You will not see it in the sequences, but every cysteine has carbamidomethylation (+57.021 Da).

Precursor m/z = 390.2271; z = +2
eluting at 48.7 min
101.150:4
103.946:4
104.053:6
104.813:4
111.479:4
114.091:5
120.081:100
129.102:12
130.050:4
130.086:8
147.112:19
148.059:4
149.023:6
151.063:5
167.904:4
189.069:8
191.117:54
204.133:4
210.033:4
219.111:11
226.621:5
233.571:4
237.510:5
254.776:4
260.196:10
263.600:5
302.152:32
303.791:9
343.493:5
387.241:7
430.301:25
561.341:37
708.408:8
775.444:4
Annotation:
147.112  y1+
260.196  y2+
430.301  y4+
561.341  y5+
708.408  y6+
219.111  b2+
129.102  y1-H2O+
130.086  y1-NH3+
191.117  a2+
189.069  MG internal
302.152  MGL internal
104.053  Imm-M
120.081  Imm-F
Proposed peptides: {"AFMGLLK": "highly likely, 95%"}
Formula: C37H62N8O8S | Theoretical neutral mass: 778.4411 Da | Matched intensity: 76% | Cleavages seen: 5 of 6 | From protein: 60S ribosomal protein L3-like (LOC116289539, A0A6P8HIE7) | Measured neutral mass: 778.440 Da | Order not fixed by the main ion series: G4-L5

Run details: Sample source (organism): Actinia fragacea. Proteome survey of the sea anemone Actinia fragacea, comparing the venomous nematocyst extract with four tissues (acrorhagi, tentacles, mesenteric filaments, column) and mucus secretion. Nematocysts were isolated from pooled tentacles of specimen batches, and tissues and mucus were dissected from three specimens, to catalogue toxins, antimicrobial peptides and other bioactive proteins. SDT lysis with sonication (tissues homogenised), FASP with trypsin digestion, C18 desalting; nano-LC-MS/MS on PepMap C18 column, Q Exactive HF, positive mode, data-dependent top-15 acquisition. Sample conditions: extract: SDT buffer protein extract, trypsin digest. Proteolytic enzyme: trypsin. These are HCD spectra acquired on Q Exactive HF.